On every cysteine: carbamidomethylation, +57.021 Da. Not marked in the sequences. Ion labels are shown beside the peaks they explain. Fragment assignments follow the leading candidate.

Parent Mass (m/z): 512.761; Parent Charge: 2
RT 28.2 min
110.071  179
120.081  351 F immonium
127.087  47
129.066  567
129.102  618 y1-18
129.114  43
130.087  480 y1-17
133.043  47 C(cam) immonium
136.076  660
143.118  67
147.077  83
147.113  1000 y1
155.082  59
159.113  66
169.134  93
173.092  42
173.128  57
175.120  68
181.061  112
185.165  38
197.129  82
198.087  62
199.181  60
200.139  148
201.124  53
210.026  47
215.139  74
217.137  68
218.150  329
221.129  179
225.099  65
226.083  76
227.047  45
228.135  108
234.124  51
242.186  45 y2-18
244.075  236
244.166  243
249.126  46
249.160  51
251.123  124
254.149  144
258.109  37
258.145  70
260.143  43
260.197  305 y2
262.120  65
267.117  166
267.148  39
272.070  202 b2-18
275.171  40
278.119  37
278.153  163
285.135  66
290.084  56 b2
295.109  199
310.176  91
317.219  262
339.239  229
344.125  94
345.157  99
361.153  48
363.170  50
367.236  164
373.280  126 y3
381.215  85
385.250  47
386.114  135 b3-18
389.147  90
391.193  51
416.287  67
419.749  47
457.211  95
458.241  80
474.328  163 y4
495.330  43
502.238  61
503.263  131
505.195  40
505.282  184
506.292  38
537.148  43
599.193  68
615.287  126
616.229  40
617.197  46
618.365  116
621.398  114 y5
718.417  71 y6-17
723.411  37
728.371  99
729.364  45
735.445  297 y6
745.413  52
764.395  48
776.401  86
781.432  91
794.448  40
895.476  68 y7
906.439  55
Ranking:
1. ECNFTLLK [confident]
Mods: only the fixed ones
Chemical formula: C45H73N11O14S
Monoisotopic mass: 1023.5059 Da
Intensity explained: 32%
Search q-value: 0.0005
Precursor neutral mass: 1023.507 Da
Order not shown by the fragments: none

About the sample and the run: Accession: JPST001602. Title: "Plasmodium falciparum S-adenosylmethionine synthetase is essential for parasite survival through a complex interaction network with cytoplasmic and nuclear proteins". Biotin labelling (50 µM); streptavidin bead enrichment; SP3 tryptic digestion; nanoLC on HSS-T3 C18 with a 40-min gradient; Orbitrap Exploris 480 positive-mode DDA Top10; label-free quantification in MaxQuant; three technical replicates. Sample details: organism: Plasmodium falciparum; strain: NF54; extract: streptavidin pull-down of biotinylated proteins; method: nanoLC-MS/MS Orbitrap Exploris 480 DDA positive mode. Cleaved with trypsin. Method used for fragmentation: HCD.